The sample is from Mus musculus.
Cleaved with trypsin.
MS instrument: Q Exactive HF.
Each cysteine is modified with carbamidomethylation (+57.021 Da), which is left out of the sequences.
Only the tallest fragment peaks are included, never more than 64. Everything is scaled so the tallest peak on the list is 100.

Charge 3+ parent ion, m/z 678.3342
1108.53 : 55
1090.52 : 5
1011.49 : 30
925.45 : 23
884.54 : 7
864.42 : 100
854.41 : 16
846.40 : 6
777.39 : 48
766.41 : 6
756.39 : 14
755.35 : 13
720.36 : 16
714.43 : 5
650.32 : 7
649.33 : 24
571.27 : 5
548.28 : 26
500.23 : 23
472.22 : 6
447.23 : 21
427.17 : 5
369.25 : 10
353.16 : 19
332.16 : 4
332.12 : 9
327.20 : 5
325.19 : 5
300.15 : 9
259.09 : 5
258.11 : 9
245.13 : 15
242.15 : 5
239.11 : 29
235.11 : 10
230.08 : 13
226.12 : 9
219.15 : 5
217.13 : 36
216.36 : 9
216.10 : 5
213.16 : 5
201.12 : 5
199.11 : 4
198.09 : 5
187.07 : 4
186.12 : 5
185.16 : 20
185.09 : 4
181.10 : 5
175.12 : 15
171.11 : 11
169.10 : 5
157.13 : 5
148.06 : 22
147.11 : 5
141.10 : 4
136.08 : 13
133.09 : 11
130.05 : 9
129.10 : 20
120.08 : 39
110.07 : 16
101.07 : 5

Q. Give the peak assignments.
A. 110.07 -> immonium H; 120.08 -> immonium F; 141.10 -> int(AP-CO); 169.10 -> int(AP); 171.11 -> int(VA); 175.12 -> y(1); 181.10 -> int(PT-H2O); 198.09 -> int(SGA-H2O); 199.11 -> int(PT); 216.10 -> int(SGA); 217.13 -> int(FP-CO); 235.11 -> int(FS); 239.11 -> b(2); 245.13 -> int(FP); 325.19 -> int(GVAP); 332.16 -> int(PFS); 353.16 -> b(3); 447.23 -> y(5); 500.23 -> b(4); 548.28 -> y(6); 649.33 -> y(7); 720.36 -> y(8); 755.35 -> b(7); 777.39 -> y(9); 846.40 -> y(10)-H2O; 854.41 -> b(8); 864.42 -> y(10); 925.45 -> b(9); 1011.49 -> y(11); 1090.52 -> y(12)-H2O; 1108.53 -> y(12)

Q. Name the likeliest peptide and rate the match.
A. THNFPTGVAPFSGATTGTGGR
Confidence in the match: firm, 99%
Could also be: nothing close

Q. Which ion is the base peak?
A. m/z 864.42 corresponds to y(10), i.e. the last 10 residues (SGATTGTGGR), charge 1+.

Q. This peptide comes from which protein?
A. Phosphoribosylformylglycinamidine synthase (Pfas, Q5SUR0), residues 310 to 330.